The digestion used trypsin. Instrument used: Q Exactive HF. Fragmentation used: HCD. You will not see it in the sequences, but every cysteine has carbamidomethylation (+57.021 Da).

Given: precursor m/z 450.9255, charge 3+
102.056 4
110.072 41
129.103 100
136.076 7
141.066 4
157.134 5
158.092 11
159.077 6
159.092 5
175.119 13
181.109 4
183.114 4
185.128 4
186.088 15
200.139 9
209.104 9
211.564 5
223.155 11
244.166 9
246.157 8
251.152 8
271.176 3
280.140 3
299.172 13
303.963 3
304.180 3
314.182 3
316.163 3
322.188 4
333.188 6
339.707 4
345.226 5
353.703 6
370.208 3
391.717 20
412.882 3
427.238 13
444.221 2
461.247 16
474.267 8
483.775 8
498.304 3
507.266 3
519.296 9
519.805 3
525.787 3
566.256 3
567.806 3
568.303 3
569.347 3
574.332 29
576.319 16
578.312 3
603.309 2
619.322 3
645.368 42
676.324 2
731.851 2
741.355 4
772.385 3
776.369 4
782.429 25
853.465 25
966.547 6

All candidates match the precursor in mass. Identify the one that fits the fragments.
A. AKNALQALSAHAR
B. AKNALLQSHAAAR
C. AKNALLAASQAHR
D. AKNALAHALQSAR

Answer: D

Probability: 0.99
Peak labels: imm H 110.072, internal SA-H2O 141.066, internal AL-CO 157.134, y1-NH3 158.092, internal SA 159.077, y1 175.119, internal AH-CO 181.109, b2-NH3 183.114, internal AL 185.128, internal NA 186.088, b2 200.139, internal AH 209.104, y2 246.157, internal AHA 280.140, internal NAL 299.172, b3 314.182, y3-NH3 316.163, internal LAH 322.188, y3 333.188, b7^2 353.703, internal NALA 370.208, y7^2 391.717, y8^2 427.238, y4-NH3 444.221, y4 461.247, y9^2 483.775, b5 498.304, y10^2 519.296, y11-NH3^2 567.806, y11-NH3^2 iso1 568.303, b6 569.347, y5 574.332, y11^2 576.319, y6 645.368, y7 782.429, y8 853.465, y9 966.547